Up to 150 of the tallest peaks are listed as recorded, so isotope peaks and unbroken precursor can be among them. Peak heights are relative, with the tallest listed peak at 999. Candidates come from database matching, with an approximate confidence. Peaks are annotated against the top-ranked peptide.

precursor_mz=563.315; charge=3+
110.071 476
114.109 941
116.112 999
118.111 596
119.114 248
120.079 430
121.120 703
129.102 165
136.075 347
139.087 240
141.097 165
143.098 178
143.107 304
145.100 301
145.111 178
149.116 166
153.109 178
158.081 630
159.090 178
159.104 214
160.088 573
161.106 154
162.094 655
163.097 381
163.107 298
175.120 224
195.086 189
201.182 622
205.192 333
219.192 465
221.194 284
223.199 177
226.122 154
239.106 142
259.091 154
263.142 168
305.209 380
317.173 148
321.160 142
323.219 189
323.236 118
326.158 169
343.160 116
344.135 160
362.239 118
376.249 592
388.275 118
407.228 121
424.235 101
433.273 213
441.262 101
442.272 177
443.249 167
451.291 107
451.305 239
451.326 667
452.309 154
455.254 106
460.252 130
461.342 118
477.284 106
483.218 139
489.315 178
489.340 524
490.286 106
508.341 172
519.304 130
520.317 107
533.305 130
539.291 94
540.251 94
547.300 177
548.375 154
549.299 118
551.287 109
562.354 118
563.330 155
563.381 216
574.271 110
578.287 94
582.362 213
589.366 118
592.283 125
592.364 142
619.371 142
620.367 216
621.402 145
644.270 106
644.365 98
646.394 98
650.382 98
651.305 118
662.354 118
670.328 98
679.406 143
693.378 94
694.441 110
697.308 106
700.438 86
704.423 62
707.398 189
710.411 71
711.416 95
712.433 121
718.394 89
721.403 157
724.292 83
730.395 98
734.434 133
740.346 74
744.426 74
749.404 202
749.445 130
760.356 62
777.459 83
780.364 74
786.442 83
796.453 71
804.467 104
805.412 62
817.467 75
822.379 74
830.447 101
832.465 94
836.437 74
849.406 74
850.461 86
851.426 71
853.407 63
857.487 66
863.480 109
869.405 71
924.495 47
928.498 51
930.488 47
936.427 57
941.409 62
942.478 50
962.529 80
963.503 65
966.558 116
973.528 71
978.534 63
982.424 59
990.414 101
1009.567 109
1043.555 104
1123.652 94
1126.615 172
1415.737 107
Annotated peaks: 451.33 y_1 +K[+304.2054] | 582.36 y_2 +M | 710.41 y_3 +Q | 376.25 b_1 +[+304.2054]-A | 489.34 b_2 +L | 620.37 b_3 +M | 749.40 b_4 +E | 850.46 b_5 +T | 978.53 b_6 +Q | 693.38 y_3-NH3 | 832.47 b_5-H2O | 461.34 a_2 | 114.11 reporter | 116.11 reporter | 118.11 reporter | 119.11 reporter | 121.12 reporter
Match: [+304.2054]-ALMETQQMK[+304.2054] (90%)
Theoretical neutral mass: 1686.9258 Da
Matched intensity: 24%
Bonds covered: 8 of 8
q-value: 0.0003
Neutral mass: 1686.923 Da
Residues the ladder does not order: none

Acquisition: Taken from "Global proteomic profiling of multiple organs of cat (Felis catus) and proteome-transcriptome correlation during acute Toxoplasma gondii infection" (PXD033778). The sample originates from Felis catus. Cleavage enzyme: trypsin. These spectra were measured on TripleTOF 5600.